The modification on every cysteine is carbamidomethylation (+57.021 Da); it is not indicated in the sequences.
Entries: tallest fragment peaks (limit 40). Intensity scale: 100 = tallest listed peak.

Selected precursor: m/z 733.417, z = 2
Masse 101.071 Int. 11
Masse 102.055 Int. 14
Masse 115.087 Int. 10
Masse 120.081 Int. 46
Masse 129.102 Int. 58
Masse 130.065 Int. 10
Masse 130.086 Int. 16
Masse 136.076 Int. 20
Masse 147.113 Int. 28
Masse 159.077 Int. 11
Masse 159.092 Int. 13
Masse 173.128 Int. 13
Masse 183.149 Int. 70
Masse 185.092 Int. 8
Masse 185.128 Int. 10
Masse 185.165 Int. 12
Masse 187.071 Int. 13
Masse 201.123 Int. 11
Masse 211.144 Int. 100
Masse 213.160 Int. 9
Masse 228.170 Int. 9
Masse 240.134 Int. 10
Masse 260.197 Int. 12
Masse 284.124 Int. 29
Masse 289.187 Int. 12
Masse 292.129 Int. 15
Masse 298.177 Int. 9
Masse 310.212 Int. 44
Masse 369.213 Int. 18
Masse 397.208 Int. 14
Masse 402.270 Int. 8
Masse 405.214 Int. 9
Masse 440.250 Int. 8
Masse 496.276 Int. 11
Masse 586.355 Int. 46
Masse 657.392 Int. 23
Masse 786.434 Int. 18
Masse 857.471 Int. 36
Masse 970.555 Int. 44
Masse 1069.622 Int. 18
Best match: GEPLVLAEAPSLAAK (confidence 0.99)
Modifications: none | Molecular formula: C66H112N16O21 | Intensity explained: 56% | Backbone bonds with an ion: 11 of 14 | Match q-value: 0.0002 | From protein: Septum site-determining protein MinD (Synpcc7942_0896, Q31PU3) | Neutral mass: 1464.819 Da
Ions assigned: 147.113 = y_1, 289.187 = y_3, 402.270 = y_4, 586.355 = y_6, 657.392 = y_7, 786.434 = y_8, 857.471 = y_9, 970.555 = y_10, 1069.622 = y_11, 187.071 = b_2, 284.124 = b_3, 397.208 = b_4, 496.276 = b_5, 129.102 = y_1-H2O, 130.086 = y_1-NH3, 201.123 = y_2-NH3, 159.077 = a_2, 369.213 = a_4, 298.177 = internal PSL, 310.212 = internal PLV, 440.250 = internal PSLAA, 102.055 = E immonium

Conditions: Sample source (organism): Synechococcus elongatus PCC 7942 = FACHB-805. The protein sample was treated with trypsin for digestion. Instrument: Q Exactive.